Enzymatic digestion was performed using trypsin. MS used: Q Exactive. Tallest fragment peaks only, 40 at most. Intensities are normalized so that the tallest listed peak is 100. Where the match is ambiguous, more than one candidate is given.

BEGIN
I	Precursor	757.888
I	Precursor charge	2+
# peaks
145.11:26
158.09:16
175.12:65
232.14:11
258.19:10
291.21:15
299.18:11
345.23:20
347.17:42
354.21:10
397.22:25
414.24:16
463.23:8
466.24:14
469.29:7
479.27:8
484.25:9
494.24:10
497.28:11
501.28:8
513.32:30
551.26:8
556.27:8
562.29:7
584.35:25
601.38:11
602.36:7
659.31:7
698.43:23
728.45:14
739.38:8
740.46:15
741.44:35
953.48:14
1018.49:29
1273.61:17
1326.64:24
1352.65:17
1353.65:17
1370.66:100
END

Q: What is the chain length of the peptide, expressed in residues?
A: A total of 15 residues.

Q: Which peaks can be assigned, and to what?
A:
175.12  y(1) +R
232.14  y(2) +G
463.23  y(5) +GSS
562.29  y(6) +V
1018.49  y(11)
1273.61  y(14) +GPT
299.18  b(2) +(+144.10)-PG
497.28  b(4) +PT
953.48  b(9)
158.09  y(1)-17
659.31  y(7)-17
551.26  y(12)-18(2+)
479.27  b(4)-18
469.29  a(4)
556.27  internal PSGTNV
145.11  intact tag

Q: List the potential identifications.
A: (+144.10)-PGPTPSGTNVGSSGR
Est. probability: 99%

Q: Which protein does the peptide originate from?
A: Protein transport protein Sec61 subunit beta (Sec61b, Q9CQS8), residues 2 to 16.

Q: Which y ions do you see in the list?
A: y1, y2, y5, y6, y11 and y14.

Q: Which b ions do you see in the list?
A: b2, b4 and b9.